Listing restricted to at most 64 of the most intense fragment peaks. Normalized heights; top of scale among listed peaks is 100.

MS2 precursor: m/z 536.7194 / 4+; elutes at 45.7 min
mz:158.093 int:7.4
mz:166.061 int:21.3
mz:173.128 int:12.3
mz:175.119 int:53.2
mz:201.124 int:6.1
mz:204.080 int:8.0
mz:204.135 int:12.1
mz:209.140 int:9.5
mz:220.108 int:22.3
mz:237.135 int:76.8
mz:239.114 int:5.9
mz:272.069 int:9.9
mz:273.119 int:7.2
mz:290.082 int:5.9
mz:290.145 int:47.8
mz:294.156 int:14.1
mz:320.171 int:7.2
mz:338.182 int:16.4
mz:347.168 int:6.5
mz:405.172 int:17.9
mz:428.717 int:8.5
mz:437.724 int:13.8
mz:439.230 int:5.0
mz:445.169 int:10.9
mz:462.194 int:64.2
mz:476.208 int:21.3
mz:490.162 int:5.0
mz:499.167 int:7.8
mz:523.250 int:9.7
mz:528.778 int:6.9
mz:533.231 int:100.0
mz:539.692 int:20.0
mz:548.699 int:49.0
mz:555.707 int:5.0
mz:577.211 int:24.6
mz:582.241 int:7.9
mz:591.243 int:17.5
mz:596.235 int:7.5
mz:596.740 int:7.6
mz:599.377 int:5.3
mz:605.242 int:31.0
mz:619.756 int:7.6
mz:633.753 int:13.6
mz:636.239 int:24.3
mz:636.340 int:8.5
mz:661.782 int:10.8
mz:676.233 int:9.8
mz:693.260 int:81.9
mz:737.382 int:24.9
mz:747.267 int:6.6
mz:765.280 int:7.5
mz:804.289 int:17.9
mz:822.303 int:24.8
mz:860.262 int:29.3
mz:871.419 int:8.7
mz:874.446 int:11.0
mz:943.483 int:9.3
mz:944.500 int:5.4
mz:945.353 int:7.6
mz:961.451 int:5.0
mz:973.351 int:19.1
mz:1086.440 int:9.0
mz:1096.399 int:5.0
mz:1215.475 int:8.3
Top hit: VHTEC(cam)C(cam)HGDLLEC(cam)AD(cam)DR, more likely than not, 70%
Precursor neutral mass: 2142.848 Da
Peak identities:
mz:158.093 int:7.4 y1-NH3
mz:166.061 int:21.3 unknown
mz:173.128 int:12.3 unknown
mz:175.119 int:53.2 y1
mz:201.124 int:6.1 unknown
mz:204.080 int:8.0 unknown
mz:204.135 int:12.1 unknown
mz:209.140 int:9.5 a2
mz:220.108 int:22.3 unknown
mz:237.135 int:76.8 b2
mz:239.114 int:5.9 internal HT
mz:272.069 int:9.9 internal EC(cam)-H2O
mz:273.119 int:7.2 y2-NH3
mz:290.082 int:5.9 internal EC(cam)
mz:290.145 int:47.8 y2
mz:294.156 int:14.1 unknown
mz:320.171 int:7.2 b3-H2O
mz:338.182 int:16.4 b3
mz:347.168 int:6.5 unknown
mz:405.172 int:17.9 unknown
mz:428.717 int:8.5 unknown
mz:437.724 int:13.8 unknown
mz:439.230 int:5.0 unknown
mz:445.169 int:10.9 y3-NH3
mz:462.194 int:64.2 y3
mz:476.208 int:21.3 unknown
mz:490.162 int:5.0 unknown
mz:499.167 int:7.8 unknown
mz:523.250 int:9.7 unknown
mz:528.778 int:6.9 unknown
mz:533.231 int:100.0 y4
mz:539.692 int:20.0 b9-H2O^2
mz:548.699 int:49.0 b9^2
mz:555.707 int:5.0 unknown
mz:577.211 int:24.6 unknown
mz:582.241 int:7.9 unknown
mz:591.243 int:17.5 unknown
mz:596.235 int:7.5 b10-H2O^2
mz:596.740 int:7.6 b10-H2O^2 isotope
mz:599.377 int:5.3 unknown
mz:605.242 int:31.0 b10^2
mz:619.756 int:7.6 unknown
mz:633.753 int:13.6 unknown
mz:636.239 int:24.3 unknown
mz:636.340 int:8.5 unknown
mz:661.782 int:10.8 b11^2
mz:676.233 int:9.8 y5-NH3
mz:693.260 int:81.9 y5
mz:737.382 int:24.9 unknown
mz:747.267 int:6.6 unknown
mz:765.280 int:7.5 unknown
mz:804.289 int:17.9 y6-H2O
mz:822.303 int:24.8 y6
mz:860.262 int:29.3 unknown
mz:871.419 int:8.7 unknown
mz:874.446 int:11.0 unknown
mz:943.483 int:9.3 unknown
mz:944.500 int:5.4 unknown
mz:945.353 int:7.6 unknown
mz:961.451 int:5.0 unknown
mz:973.351 int:19.1 unknown
mz:1086.440 int:9.0 unknown
mz:1096.399 int:5.0 b9
mz:1215.475 int:8.3 unknown

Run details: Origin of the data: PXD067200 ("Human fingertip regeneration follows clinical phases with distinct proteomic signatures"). The biological source of the sample is Homo sapiens. Enzymatic digestion was performed using trypsin. Data acquired on Q Exactive HF.